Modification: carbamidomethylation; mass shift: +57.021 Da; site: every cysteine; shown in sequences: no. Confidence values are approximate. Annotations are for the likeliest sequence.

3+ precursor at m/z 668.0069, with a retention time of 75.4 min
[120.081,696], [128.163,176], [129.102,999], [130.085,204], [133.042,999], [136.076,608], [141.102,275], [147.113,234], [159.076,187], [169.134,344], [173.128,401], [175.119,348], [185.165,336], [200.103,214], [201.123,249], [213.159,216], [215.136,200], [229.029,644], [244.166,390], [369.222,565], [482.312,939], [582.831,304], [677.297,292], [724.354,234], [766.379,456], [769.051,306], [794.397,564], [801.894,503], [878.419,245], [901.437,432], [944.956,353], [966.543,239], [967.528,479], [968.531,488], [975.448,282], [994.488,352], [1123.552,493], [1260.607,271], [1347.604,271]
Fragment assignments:
  175.12 y1
  369.22 y3
  482.31 y4
  994.49 y8
  1123.55 y9
  1260.61 y10
  766.38 y13^2
  801.89 y14^2
  901.44 y16^2
  944.96 y17^2
  201.12 b2
  173.13 a2
  244.17 a3
  159.08 internal-SA
  200.10 internal-AQ
  120.08 imm(F)
  136.08 imm(Y)
Best match: LSAQAALSHEYFSDLPPR
Certainty: high
Error: +1.6 ppm; Matched intensity: 47%; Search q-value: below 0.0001; Protein: Cyclin-dependent kinase 14 (CDK14, O94921); Location: 408-425; Protein's organism: Homo sapiens; Neutral mass: 2000.999 Da

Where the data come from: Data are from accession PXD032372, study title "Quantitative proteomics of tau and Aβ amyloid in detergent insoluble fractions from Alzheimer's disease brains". Taxonomy: Homo sapiens. Sample conditions: material: frontal cortex; clinical group: Alzheimer's disease. The peptides result from digestion with trypsin. Spectra were recorded on Orbitrap Eclipse using HCD fragmentation.